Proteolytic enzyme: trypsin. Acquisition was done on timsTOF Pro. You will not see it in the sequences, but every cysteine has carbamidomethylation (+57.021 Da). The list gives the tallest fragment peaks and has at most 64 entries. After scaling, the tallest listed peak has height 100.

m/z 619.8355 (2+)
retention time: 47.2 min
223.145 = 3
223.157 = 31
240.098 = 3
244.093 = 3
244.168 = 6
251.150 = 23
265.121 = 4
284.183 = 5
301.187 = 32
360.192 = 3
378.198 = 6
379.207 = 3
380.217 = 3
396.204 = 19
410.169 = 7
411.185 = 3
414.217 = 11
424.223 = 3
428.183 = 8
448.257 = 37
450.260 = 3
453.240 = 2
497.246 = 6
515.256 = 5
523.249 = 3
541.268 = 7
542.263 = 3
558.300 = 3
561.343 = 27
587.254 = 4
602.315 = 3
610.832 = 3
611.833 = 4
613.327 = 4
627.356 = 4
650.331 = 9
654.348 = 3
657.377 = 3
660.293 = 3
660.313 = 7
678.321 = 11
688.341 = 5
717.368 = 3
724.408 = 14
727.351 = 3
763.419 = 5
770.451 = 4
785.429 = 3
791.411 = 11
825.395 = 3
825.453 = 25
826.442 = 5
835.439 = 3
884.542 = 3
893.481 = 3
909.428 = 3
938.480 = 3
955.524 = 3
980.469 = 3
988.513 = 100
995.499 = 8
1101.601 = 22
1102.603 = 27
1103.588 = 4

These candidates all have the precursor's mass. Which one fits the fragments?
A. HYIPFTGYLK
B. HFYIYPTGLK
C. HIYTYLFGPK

Option C: HIYTYLFGPK. Ion matches (b and y): 3 for A, 1 for B and 16 for C.

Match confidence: very high, 99%
Annotation: 988.513: y8, 448.257: y4, 301.187: y3, 223.157: a2, 1102.603: y9 isotope, 561.343: y5, 825.453: y7, 251.150: b2, 1101.601: y9, 396.204: b6++, 724.408: y6, 414.217: b3, 678.321: b5, 791.411: b6, 650.331: a5, 428.183: internal YTY, 995.499: b8, 541.268: internal IYTY, 410.169: internal YTY-H2O, 660.313: b5-H2O, 497.246: b4-H2O, 244.168: y2, 763.419: a6, 515.256: b4, 265.121: internal YT, 424.223: internal YLF, 610.832: parent-H2O++, 938.480: b7